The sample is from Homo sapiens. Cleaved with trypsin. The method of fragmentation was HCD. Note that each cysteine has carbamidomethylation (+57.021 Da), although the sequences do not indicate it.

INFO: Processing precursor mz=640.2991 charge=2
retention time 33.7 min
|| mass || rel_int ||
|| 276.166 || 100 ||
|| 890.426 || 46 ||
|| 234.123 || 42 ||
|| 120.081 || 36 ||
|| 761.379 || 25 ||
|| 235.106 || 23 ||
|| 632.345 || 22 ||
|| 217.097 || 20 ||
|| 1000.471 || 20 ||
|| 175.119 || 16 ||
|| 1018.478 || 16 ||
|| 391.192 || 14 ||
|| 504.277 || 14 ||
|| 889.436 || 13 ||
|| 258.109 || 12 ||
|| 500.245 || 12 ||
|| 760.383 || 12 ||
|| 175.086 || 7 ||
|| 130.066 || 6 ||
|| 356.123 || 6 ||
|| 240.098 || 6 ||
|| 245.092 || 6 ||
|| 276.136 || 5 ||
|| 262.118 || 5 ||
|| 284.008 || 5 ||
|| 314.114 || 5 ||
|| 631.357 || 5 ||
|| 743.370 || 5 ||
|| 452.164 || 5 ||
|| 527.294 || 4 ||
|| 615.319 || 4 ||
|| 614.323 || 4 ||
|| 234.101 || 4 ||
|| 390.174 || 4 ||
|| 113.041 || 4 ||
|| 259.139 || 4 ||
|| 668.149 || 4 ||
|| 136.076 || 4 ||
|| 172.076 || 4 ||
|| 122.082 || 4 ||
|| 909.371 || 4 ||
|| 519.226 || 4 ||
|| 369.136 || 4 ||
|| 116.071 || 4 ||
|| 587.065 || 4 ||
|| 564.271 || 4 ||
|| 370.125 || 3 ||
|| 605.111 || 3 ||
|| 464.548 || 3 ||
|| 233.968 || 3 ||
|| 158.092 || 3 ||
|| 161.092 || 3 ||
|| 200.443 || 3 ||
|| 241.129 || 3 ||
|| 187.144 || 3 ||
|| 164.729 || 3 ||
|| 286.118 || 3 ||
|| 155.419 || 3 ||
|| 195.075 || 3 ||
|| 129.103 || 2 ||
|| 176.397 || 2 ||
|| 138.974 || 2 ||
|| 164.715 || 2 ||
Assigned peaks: y1 175.119, y2 276.166, y3 391.192, y4 504.277, y6 761.379, y7 890.426, y8 1018.478, b2 262.118, b3 390.174, y1-NH3 158.092, y2-NH3 259.139, y5-H2O 614.323, y6-H2O 743.370, y8-H2O 1000.471, b2-NH3 245.092, a2 234.123, int. QE-H2O 240.098, int. QE 258.109, int. FQ 276.136, imm F 120.081
Match: NFQEEQIN(deam)TR (0.99)
Elemental formula: C53H82N16O21 | Monoisotopic mass: 1278.5840 Da | Precursor mass error: -0.3 ppm | Source protein: DnaJ homolog subfamily C member 10 (DNAJC10, Q8IXB1) | Protein positions: 757-766 | Order not fixed by the main ion series: N1-F2, E5-Q6